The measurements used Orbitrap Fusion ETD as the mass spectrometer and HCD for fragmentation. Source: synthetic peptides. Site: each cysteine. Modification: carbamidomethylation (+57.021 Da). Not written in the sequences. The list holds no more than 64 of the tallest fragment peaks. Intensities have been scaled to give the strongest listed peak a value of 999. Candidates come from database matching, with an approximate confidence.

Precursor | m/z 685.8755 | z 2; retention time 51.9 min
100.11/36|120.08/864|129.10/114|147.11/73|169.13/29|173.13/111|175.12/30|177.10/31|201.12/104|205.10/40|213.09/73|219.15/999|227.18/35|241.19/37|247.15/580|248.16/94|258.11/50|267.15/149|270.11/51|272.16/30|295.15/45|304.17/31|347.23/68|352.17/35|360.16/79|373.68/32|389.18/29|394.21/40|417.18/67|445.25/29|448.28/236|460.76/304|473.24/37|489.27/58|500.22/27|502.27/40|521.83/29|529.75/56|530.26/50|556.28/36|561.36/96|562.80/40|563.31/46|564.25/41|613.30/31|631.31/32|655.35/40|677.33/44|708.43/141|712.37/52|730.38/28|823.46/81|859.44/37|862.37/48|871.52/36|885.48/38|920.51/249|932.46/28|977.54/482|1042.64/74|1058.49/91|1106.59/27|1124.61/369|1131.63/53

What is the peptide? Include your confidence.
  VFFGPDFITVTK [very high, 99%]

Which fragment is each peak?
147.11	y1
248.16	y2
347.23	y3
448.28	y4
561.36	y5
708.43	y6
823.46	y7
920.51	y8
460.76	y8^2
977.54	y9
489.27	y9^2
1124.61	y10
562.80	y10^2
247.15	b2
394.21	b3
129.10	y1-18
1106.59	y10-18
219.15	a2
173.13	internal-TV-28
177.10	internal-FG-28
201.12	internal-TV
205.10	internal-FG
213.09	internal-PD
267.15	internal-FF-28
270.11	internal-GPD
295.15	internal-FF
352.17	internal-FFG
360.16	internal-PDF
417.18	internal-FGPD
473.24	internal-PDFI
120.08	imm F
563.31	y10^2 isotope